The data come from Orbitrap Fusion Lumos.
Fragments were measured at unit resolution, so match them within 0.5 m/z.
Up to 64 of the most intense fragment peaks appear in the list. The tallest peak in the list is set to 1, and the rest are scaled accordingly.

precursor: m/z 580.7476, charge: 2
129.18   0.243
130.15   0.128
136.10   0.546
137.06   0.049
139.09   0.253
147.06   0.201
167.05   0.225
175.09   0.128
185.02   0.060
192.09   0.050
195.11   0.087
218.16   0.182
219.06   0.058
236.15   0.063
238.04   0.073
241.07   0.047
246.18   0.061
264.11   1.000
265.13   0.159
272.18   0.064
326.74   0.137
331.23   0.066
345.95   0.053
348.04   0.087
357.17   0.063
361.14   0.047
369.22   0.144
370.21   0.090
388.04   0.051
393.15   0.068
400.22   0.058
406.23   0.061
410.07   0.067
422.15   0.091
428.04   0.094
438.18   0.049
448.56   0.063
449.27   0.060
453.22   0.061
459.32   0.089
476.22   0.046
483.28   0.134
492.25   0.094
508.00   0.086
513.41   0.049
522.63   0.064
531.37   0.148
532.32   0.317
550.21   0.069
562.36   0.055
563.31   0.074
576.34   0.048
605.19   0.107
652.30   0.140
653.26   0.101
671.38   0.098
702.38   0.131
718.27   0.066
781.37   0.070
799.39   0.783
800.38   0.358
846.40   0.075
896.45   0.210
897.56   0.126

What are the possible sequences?
S[+79.9663]PPPPEEEAK
Reliability: 99%
Runners-up: none close

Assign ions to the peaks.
{"129.18": "y1-H2O", "147.06": "y1", "167.05": "b2-H3PO4", "218.16": "y2", "264.11": "b3-H3PO4", "361.14": "b4-H3PO4", "400.22": "y7 2+", "476.22": "y4", "605.19": "y5", "702.38": "y6", "781.37": "y7-H2O", "799.39": "y7", "800.38": "y7 isotope", "896.45": "y8", "897.56": "y8 isotope"}

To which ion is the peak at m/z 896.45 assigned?
At m/z 896.45: y8, corresponding to the last 8 residues (PPPEEEAK), charge 1+.